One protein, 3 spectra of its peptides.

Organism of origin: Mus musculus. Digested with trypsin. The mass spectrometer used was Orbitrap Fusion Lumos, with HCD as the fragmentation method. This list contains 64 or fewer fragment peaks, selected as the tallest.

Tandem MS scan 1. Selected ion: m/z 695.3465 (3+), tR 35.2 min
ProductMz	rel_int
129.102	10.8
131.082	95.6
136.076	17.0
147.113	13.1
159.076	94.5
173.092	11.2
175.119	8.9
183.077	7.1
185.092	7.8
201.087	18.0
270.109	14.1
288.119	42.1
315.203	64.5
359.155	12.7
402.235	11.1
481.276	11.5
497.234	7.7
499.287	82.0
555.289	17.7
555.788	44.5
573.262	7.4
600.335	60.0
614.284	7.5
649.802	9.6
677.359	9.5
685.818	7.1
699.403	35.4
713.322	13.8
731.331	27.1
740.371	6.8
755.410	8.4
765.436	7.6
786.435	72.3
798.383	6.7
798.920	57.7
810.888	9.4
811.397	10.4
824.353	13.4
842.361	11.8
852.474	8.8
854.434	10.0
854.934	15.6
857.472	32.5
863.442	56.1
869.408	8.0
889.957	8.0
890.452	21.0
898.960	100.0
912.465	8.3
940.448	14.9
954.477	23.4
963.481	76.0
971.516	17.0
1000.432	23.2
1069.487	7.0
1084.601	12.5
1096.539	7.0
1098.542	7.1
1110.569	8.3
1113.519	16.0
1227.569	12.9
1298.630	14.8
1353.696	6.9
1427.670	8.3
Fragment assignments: y1+ (147.113), y3+ (315.203), y4+ (402.235), y5+ (499.287), y6+ (600.335), y7+ (699.403), y8+ (786.435), y9+ (857.472), y10+ (971.516), y11+ (1084.601), y14+ (1353.696), y14++ (677.359), y15++ (755.410), y16++ (798.920), y17++ (863.442), y18++ (898.960), y19++ (963.481), b2+ (159.076), b3+ (288.119), b4+ (359.155), b7+ (731.331), b10+ (1000.432), b11+ (1113.519), b12+ (1227.569), b12++ (614.284), b13++ (649.802), y1-H2O+ (129.102), y5-H2O+ (481.276), y17-H2O++ (854.434), y17-NH3++ (854.934), y18-H2O++ (889.957), y18-NH3++ (890.452), b3-H2O+ (270.109), b7-H2O+ (713.322), a2+ (131.082), internal AE-CO (173.092), internal AE-H2O (183.077), internal PS (185.092), internal AE (201.087), internal PGDLN (497.234)
Rank 1: SAEAESRPGDLNASVTPSPAK
Estimated confidence: almost certain
Other contenders: none

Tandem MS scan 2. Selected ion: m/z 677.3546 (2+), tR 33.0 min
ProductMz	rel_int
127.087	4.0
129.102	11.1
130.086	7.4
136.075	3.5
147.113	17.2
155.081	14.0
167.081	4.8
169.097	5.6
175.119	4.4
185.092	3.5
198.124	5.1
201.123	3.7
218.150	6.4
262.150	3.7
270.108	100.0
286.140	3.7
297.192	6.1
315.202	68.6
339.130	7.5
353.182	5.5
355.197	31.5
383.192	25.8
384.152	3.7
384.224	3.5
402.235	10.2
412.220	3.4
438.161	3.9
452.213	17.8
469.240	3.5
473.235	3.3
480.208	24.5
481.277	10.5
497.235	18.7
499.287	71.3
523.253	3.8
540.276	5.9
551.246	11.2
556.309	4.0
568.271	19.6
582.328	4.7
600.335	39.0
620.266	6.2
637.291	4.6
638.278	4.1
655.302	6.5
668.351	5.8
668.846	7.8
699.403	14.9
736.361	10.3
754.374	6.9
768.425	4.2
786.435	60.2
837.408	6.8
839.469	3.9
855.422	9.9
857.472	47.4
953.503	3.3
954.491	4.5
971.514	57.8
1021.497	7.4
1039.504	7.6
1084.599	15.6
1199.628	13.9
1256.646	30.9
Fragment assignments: y1+ (147.113), y2+ (218.150), y3+ (315.202), y4+ (402.235), y5+ (499.287), y6+ (600.335), y7+ (699.403), y8+ (786.435), y9+ (857.472), y10+ (971.514), y11+ (1084.599), y12+ (1199.628), y13+ (1256.646), b2+ (155.081), b3+ (270.108), b4+ (383.192), b5+ (497.235), b6+ (568.271), b7+ (655.302), b8+ (754.374), b9+ (855.422), b11+ (1039.504), y1-H2O+ (129.102), y1-NH3+ (130.086), y2-NH3+ (201.123), y3-H2O+ (297.192), y4-H2O+ (384.224), y5-H2O+ (481.277), y6-H2O+ (582.328), y8-H2O+ (768.425), y9-H2O+ (839.469), y10-H2O+ (953.503), y10-NH3+ (954.491), b5-NH3+ (480.208), b6-NH3+ (551.246), b7-H2O+ (637.291), b7-NH3+ (638.278), b8-H2O+ (736.361), b9-H2O+ (837.408), b11-H2O+ (1021.497), a2+ (127.087), a4+ (355.197), a5+ (469.240), a6+ (540.276), p-H2O++ (668.351), p-NH3++ (668.846), internal PS-H2O (167.081), internal PA (169.097), internal PS (185.092), internal GDL (286.140), internal PSPA (353.182)
Rank 1: PGDLNASVTPSPAK
Estimated confidence: almost certain
Other contenders: none

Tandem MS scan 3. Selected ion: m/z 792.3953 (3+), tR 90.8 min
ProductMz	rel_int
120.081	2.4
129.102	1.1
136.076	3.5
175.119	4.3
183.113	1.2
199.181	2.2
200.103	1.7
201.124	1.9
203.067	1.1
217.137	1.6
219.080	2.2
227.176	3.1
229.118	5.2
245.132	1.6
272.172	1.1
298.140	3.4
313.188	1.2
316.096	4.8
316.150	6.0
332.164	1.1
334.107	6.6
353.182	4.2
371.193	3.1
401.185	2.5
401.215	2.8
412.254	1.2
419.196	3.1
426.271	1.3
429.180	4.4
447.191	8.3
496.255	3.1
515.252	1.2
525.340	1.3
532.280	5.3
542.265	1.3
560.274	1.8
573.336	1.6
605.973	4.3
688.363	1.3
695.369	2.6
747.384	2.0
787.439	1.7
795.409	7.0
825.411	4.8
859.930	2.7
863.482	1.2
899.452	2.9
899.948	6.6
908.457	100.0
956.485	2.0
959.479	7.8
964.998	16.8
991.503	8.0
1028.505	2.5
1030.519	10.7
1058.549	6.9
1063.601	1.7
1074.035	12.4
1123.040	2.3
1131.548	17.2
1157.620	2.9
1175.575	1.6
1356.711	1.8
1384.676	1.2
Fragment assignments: y1+ (175.119), y3+ (401.215), y6+ (747.384), y8+ (991.503), y8++ (496.255), y11++ (695.369), y13++ (795.409), y14++ (859.930), y15++ (908.457), y16++ (964.998), y17++ (1030.519), y18++ (1074.035), y19++ (1131.548), b2+ (229.118), b3+ (316.150), b4+ (447.191), b5+ (560.274), b12+ (1384.676), y15-H2O++ (899.452), y15-NH3++ (899.948), y16-NH3++ (956.485), y19-NH3++ (1123.040), b3-H2O+ (298.140), b4-H2O+ (429.180), b5-H2O+ (542.265), a2+ (201.124), a4+ (419.196), a5+ (532.280), internal N[Deamidated]S (203.067), internal ML-CO (217.137), internal SM (219.080), internal ML (245.132), internal N[Deamidated]SM-H2O (316.096), internal SML (332.164), internal N[Deamidated]SM (334.107), Imm-F (120.081)
Rank 1: LN[Deamidated]SMLPEAERLEPFSMKPER
Estimated confidence: almost certain
Other contenders: none

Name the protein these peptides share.
BLOC-1-related complex subunit 5 (Borcs5, Q9D920).

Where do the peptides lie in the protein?
SAEAESRPGDLNASVTPSPAK (6-26), PGDLNASVTPSPAK (13-26), LNSMLPEAERLEPFSMKPER (173-192).

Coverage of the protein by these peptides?
Coverage: 41 of 195 residues, 21%.